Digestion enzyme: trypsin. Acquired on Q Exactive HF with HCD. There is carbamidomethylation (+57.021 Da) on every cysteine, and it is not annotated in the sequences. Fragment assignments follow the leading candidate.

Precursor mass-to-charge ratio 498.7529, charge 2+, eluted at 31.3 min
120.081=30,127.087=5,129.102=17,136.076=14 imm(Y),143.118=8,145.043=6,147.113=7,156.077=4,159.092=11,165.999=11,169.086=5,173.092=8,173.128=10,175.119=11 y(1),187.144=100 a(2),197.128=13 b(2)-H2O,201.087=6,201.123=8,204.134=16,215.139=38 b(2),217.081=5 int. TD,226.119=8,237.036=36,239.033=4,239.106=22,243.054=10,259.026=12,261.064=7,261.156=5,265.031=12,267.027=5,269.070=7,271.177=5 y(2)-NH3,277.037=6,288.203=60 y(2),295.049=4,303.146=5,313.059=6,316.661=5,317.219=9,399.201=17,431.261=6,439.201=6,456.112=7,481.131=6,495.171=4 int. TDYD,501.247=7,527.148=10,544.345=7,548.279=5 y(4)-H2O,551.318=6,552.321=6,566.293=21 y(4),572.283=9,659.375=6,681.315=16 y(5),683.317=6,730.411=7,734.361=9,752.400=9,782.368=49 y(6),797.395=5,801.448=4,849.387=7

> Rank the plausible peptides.
TLTDYDIR (confidence 99%)

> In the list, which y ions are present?
y1, y2, y4, y5 and y6.

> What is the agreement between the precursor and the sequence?
From the calculated m/z, 498.7535, an error of -1.1 ppm follows.

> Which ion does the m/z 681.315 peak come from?
For m/z 681.315, the assignment is y(5): the last 5 residues (DYDIR), charge 1+.